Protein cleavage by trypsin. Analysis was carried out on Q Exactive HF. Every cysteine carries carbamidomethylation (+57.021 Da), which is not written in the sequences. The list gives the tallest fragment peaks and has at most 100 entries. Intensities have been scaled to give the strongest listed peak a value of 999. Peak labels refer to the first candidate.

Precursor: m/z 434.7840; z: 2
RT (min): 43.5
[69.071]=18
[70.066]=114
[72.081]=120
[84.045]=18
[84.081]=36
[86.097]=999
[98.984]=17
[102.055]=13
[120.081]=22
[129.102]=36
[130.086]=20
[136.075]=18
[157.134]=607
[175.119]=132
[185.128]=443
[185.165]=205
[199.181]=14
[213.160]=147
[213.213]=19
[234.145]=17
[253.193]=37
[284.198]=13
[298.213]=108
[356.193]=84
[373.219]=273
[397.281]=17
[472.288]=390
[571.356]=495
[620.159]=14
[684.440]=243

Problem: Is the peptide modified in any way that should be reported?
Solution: No modifications to list.

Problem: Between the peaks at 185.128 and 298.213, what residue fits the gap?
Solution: The difference is 113.085, which corresponds to leucine or isoleucine (L/I), residue mass 113.084.

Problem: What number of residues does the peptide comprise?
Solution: The peptide has 8 residues.

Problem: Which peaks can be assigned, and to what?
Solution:
mz,ion
86.097,imm L/I
157.134,a2
571.356,y5
185.128,b2
472.288,y4
373.219,y3
684.440,y6
185.165,internal IV-CO
213.160,internal IV
175.119,y1
72.081,imm V
70.066,imm P
298.213,b3
356.193,y3-NH3
397.281,b4

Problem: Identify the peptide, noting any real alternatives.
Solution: ALIVVPTR
ID confidence: very high
Next best: none in contention

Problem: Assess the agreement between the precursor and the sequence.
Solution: m/z (calc) = 434.7844; error = -0.9 ppm.

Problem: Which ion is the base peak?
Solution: m/z 86.097 is due to imm L/I, that is, the immonium ion of leucine or isoleucine.

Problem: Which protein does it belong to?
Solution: RNA helicase (RSA3_00810, A0A147FCC2, Microbacterium testaceum), residues 74 to 81; number of other genes with the same peptide: 7.

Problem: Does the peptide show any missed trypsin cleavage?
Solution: No.